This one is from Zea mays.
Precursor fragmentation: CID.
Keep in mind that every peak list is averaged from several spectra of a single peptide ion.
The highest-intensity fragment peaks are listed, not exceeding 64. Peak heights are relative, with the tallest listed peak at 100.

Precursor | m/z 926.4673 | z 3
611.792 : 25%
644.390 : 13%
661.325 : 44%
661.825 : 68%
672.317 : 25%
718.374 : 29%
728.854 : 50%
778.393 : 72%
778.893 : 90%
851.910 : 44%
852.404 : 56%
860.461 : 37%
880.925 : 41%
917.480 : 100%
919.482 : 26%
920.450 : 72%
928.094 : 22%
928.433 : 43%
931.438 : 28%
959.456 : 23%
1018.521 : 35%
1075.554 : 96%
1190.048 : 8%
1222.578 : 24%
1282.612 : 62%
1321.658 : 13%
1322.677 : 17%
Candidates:
1) TISDNSTGNKPDLIVM[+15.9949]GTGSELEIAAK - fair
2) TISDNSTGNKPDIIVM[+15.9949]GTGSELEIAAK - speculative
Labelled peaks under the best match:
611.792 : 25% y12^2
644.390 : 13% y6
661.325 : 44% y13^2
661.825 : 68% y13^2+i
672.317 : 25% b13^2
718.374 : 29% none
728.854 : 50% b14^2
778.393 : 72% b15^2
778.893 : 90% b15^2+i
851.910 : 44% b16^2
852.404 : 56% b16^2+i
860.461 : 37% y8
880.925 : 41% none
917.480 : 100% y9
919.482 : 26% none
920.450 : 72% precursor-H2O^3
928.094 : 22% none
928.433 : 43% none
931.438 : 28% none
959.456 : 23% b19^2
1018.521 : 35% y10
1075.554 : 96% y11
1190.048 : 8% none
1222.578 : 24% y12
1282.612 : 62% none
1321.658 : 13% y13
1322.677 : 17% y13+i